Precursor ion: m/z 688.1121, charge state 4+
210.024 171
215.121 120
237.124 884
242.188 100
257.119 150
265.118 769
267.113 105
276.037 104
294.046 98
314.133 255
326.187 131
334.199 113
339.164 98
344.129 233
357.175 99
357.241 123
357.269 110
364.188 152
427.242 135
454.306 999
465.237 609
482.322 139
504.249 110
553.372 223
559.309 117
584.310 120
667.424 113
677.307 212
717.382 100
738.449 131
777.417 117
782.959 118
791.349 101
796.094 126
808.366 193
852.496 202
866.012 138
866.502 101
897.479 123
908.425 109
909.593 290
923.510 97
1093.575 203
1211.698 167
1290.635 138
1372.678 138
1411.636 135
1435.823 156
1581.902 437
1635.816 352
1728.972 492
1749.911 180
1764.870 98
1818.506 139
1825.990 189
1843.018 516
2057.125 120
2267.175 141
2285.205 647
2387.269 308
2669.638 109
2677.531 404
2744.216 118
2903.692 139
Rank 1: TYVTPDMVNFELKPYVNANVPPLK, very high, 99%
Chemical formula: C128H197N29O36S
Intensity explained: 59%
Bonds covered: 14 of 23
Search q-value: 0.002
Source protein: Large ribosomal subunit protein mL41 (MRPL27, P36526)
Location: 79-102
Protein's organism: Saccharomyces cerevisiae
Precursor neutral mass: 2748.419 Da
Fragment annotation: 454.306 = y4 | 237.124 = a2 | 265.118 = b2 | 2285.205 = y20 | 465.237 = b4 | 1843.018 = y16 | 1728.972 = y15 | 1581.902 = y14 | 1635.816 = b14 | 314.133 = int(TPD) | 344.129 = int(PDM) | 553.372 = y5 | 677.307 = b6 | 852.496 = y8 | 808.366 = b7 | 1825.990 = y16-NH3 | 1435.823 = y13-NH3 | 364.188 = b3 | 2267.175 = y20-H2O | 738.449 = y7 | 796.094 = y21+++ | 667.424 = y6 | 504.249 = int(NFEL) | 242.188 = y2-H2O

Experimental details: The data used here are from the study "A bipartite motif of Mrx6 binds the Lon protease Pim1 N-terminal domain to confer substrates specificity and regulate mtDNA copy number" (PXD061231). Species of origin: Saccharomyces cerevisiae. Experimental condition: material: mitochondria. The proteins had been digested by trypsin. Source instrument: impact II. Peaks come from MaxQuant's processed lists, in which most multiply charged fragments are given as 1+.